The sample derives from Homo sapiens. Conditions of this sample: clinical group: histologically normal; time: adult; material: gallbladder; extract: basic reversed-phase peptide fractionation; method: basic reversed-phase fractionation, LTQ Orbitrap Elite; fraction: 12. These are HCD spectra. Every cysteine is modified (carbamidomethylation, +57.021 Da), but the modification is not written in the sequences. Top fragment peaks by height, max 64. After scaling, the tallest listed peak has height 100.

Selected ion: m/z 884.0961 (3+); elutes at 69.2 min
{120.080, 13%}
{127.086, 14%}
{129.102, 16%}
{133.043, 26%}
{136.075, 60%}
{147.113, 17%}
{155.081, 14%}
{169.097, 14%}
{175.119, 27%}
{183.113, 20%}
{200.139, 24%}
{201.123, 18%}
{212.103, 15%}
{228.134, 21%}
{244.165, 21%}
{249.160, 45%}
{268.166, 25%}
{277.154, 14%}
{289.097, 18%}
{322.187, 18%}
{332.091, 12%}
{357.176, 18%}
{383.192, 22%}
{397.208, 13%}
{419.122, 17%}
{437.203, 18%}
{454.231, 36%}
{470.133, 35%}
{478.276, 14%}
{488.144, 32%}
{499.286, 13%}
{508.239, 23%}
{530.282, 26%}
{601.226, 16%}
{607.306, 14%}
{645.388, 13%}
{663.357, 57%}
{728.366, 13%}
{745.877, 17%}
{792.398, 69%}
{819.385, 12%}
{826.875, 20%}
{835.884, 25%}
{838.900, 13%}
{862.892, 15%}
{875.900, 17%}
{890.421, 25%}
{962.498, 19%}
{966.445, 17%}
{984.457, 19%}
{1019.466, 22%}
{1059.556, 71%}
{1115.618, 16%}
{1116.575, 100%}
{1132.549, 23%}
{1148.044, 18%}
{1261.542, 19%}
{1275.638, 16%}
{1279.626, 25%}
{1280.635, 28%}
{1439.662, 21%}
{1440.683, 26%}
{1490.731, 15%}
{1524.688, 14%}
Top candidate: QVEPAVDTSGVQCYGPGIEGQGVFR - 99%
Theoretical neutral mass: 2649.2493 Da
Precursor mass error: +6.5 ppm
Bond coverage: 13 of 24
Precursor neutral mass: 2649.266 Da
Order not shown by the fragments: Q1-V2, A5-G10, V11-Q12, C13-Y14, G17-I18, G20-Q21, G22-V23
Matched peaks: 175.119 -> y1+, 322.187 -> y2+, 478.276 -> y4+, 663.357 -> y6+, 792.398 -> y7+, 962.498 -> y9+, 1059.556 -> y10+, 530.282 -> y10++, 1116.575 -> y11+, 1439.662 -> y13+, 228.134 -> b2+, 357.176 -> b3+, 454.231 -> b4+, 984.457 -> b10+, 437.203 -> b4-NH3+, 508.239 -> b5-NH3+, 607.306 -> b6-NH3+, 966.445 -> b10-H2O+, 200.139 -> a2+, 127.086 -> int(GP-CO), 155.081 -> int(GP), 169.097 -> int(PA), 212.103 -> int(GPG), 268.166 -> int(PAV), 289.097 -> int(QC), 383.192 -> int(PAVD), 397.208 -> int(VEPA), 120.080 -> imm F, 133.043 -> imm C(cam), 136.075 -> imm Y